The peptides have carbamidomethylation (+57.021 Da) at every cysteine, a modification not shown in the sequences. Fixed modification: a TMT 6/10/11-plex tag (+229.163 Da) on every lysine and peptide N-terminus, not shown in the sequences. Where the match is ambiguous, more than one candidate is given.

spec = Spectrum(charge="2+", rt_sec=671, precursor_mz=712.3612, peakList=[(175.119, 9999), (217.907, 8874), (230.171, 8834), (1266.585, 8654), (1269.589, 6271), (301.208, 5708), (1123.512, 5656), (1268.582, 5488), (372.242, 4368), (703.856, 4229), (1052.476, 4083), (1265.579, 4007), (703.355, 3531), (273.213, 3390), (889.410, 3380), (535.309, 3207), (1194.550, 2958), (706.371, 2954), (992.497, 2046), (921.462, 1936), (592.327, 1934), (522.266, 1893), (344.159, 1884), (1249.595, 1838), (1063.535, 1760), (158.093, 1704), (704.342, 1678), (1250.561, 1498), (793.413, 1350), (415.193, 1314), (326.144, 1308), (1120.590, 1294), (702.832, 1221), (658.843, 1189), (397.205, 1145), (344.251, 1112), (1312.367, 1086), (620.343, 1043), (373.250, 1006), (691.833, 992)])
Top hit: AAYGNSQAAGER (0.99)
Modifications: only the fixed ones | Chemical formula: C56[13C]4H95N18[15N]O21 | Theoretical neutral mass: 1422.7054 Da | Backbone bonds with an ion: 10 of 11 | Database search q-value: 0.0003 | Taxon: Rattus norvegicus | Residues the ladder does not order: G10-E11
Assigned peaks:
  158.093 y1-NH3
  175.119 y1
  230.171 tag ion
  273.213 a1
  301.208 b1
  344.159 y3-NH3
  344.251 a2
  372.242 b2
  415.193 y4-NH3
  535.309 b3
  592.327 b4
  703.355 precursor-H2O++
  703.856 precursor-NH3++
  706.371 b5
  793.413 b6
  889.410 y9
  921.462 b7
  992.497 b8
  1052.476 y10
  1063.535 b9
  1123.512 y11
  1249.595 b11

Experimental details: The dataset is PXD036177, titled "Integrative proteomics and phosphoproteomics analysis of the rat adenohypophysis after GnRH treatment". The sample analysed here came from Rattus norvegicus. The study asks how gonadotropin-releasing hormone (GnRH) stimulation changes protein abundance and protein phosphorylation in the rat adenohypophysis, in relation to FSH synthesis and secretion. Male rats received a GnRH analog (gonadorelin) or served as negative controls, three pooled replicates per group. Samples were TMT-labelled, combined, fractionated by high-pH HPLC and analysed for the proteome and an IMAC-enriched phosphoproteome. The sample: material: adenohypophysis; multiplexed conditions: negative control and GnRH (gonadorelin) treated. Digested with trypsin. Note that the data were acquired on Q Exactive HF with HCD fragmentation.